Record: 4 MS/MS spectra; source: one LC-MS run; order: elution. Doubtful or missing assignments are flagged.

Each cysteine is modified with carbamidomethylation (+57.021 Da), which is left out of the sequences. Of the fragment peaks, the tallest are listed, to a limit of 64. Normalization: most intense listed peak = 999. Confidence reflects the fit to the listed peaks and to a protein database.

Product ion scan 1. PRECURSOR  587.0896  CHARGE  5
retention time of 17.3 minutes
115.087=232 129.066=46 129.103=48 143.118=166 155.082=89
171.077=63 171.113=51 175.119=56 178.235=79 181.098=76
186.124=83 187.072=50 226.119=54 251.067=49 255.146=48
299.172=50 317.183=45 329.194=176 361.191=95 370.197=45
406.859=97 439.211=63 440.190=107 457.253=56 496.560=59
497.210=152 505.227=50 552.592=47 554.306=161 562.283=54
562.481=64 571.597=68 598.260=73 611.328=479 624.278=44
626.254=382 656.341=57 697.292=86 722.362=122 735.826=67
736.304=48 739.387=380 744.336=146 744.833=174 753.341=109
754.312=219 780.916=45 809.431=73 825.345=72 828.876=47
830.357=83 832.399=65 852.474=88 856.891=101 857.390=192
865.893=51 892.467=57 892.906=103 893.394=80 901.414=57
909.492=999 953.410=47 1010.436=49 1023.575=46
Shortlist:
* QGDRGEAGAQGPM(+15.99)GPSGPAGARGIQGPQGPR picked at isotope +1 (35%)
* QGDRGEAGAQGPMGPSGP(+15.99)AGARGIQGPQGPR picked at isotope +1 (15%)
* QGDRGEAGAQGPMGP(+15.99)SGPAGARGIQGPQGPR picked at isotope +1 (15%)
* QGDRGEAGAQGP(+15.99)MGPSGPAGARGIQGPQGPR picked at isotope +1 (15%)
Observed mass: 2930.412 Da (M+1 peak)
Marked peaks (top candidate): 175.119 -> y1 +R, 329.194 -> y3 +GP, 457.253 -> y4 +Q, 554.306 -> y5 +P, 611.328 -> y6 +G, 739.387 -> y7 +Q, 370.197 -> y7++, 852.474 -> y8 +I, 909.492 -> y9 +G, 255.146 -> y2-NH3, 722.362 -> y7-NH3, 892.467 -> y9-NH3, 439.211 -> b4-H2O, 440.190 -> b4-NH3, 497.210 -> b5-NH3, 626.254 -> b6-NH3, 697.292 -> b7-NH3, 754.312 -> b8-NH3, 825.345 -> b9-NH3, 953.410 -> b10-NH3, 1010.436 -> b11-NH3, 505.227 -> b11-H2O++, 129.066 -> internal AG, 143.118 -> internal GI-CO, 155.082 -> internal GP, 171.113 -> internal GI, 187.072 -> internal GE, 226.119 -> internal PQ, 299.172 -> internal GIQ

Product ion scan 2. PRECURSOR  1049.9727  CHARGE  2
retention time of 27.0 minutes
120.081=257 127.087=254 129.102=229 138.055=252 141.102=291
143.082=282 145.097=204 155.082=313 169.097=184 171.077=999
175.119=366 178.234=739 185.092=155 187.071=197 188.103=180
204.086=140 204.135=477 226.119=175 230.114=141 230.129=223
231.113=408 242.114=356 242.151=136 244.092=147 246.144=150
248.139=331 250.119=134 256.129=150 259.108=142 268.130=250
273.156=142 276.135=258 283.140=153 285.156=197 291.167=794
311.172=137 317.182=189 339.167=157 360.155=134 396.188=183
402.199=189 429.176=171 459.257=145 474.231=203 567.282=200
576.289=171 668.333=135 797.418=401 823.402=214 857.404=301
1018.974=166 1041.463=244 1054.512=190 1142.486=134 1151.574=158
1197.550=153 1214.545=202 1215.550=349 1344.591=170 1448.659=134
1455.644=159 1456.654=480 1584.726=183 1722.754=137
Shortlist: no confident match
Observed mass: 2097.931 Da

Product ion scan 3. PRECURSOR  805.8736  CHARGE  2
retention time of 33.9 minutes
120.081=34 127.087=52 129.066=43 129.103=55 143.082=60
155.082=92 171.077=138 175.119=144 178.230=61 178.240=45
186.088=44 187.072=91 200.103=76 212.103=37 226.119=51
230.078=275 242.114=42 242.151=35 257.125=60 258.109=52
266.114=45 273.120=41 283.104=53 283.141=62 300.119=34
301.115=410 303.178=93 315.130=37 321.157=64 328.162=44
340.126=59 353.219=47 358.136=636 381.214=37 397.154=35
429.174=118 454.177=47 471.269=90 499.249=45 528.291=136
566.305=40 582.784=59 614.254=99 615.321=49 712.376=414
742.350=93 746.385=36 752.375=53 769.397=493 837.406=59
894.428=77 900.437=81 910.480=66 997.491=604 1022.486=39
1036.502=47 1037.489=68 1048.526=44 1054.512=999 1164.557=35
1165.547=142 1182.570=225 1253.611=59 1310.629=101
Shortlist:
* (+43.01)-GEAGAQGPMGPSGPAGAR (85%)
* anything else (15%)
Mods: carbamylation on the N-terminus
Error: +3.7 ppm
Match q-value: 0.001
Observed mass: 1609.733 Da
Marked peaks: 175.119 -> y1 +R, 303.178 -> y3 +GA, 471.269 -> y5 +PA, 528.291 -> y6 +G, 615.321 -> y7 +S, 712.376 -> y8 +P, 769.397 -> y9 +G, 900.437 -> y10 +M, 997.491 -> y11 +P, 499.249 -> y11++, 1054.512 -> y12 +G, 1182.570 -> y13 +Q, 1253.611 -> y14 +A, 1310.629 -> y15 +G, 230.078 -> b2 +(+43.01)-GE, 301.115 -> b3 +A, 358.136 -> b4 +G, 429.174 -> b5 +A, 614.254 -> b7 +QG, 752.375 -> y9-NH3, 1036.502 -> y12-H2O, 1037.489 -> y12-NH3, 1164.557 -> y13-H2O, 1165.547 -> y13-NH3, 582.784 -> y13-H2O++, 283.104 -> b3-H2O, 340.126 -> b4-H2O, 273.120 -> a3, 127.087 -> internal GP-CO, 129.066 -> internal AG, 155.082 -> internal GP, 186.088 -> internal QG, 200.103 -> internal AQ, 226.119 -> internal GPA, 242.114 -> internal GPS, 257.125 -> internal GAQ, 258.109 -> internal EAG, 283.141 -> internal QGP, 328.162 -> internal AGAQ

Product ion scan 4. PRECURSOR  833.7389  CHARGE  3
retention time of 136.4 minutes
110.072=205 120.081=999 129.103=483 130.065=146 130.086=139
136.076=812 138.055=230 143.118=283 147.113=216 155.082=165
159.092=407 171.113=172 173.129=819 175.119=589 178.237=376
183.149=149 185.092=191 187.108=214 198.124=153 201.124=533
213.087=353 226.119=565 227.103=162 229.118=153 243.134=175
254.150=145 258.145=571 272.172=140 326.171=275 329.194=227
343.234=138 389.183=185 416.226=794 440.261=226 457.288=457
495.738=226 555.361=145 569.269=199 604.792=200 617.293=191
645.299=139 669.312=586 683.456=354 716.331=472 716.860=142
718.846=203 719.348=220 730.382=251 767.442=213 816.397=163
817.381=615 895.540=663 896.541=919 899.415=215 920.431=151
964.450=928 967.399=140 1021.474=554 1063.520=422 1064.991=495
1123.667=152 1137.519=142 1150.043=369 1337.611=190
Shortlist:
* SLGISPFHEFAEVVFTANDSGPR plus a sodium ion in place of a proton (+21.982 Da), site not determined (90%)
Observed mass: 2498.195 Da
Marked peaks: 175.119 -> y1 +R, 272.172 -> y2 +P, 329.194 -> y3 +G, 416.226 -> y4 +S, 645.299 -> y6 +ND, 716.331 -> y7 +A, 817.381 -> y8 +T, 964.450 -> y9 +F, 1063.520 -> y10 +V, 899.415 -> y16++, 1021.474 -> y18++ +PF, 1064.991 -> y19++ +S, 1150.043 -> y21++ +GI, 201.124 -> b2 +SL, 258.145 -> b3 +G, 495.738 -> b9++, 569.269 -> b10++ +F, 604.792 -> b11++ +A, 1337.611 -> b12 +E, 669.312 -> b12++, 718.846 -> b13++ +V, 173.129 -> a2, 143.118 -> internal LG-CO, 155.082 -> internal GP, 171.113 -> internal LG, 185.092 -> internal SP, 229.118 -> internal EV, 110.072 -> imm. H, 120.081 -> imm. F, 719.348 -> b13++ 13C

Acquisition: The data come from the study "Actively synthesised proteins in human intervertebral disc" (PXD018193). Taxon: Homo sapiens. The sample: material: nucleus pulposus; treatment: ex vivo explant culture with heavy arginine and lysine in hypoxia (1% oxygen); time: 7 days; medium: arginine- and lysine-free alpha-MEM with 10% dialysed FBS, Arg6 and Lys4. Cleavage enzyme: trypsin. MS2 spectra: HCD, acquired on Orbitrap Fusion Lumos.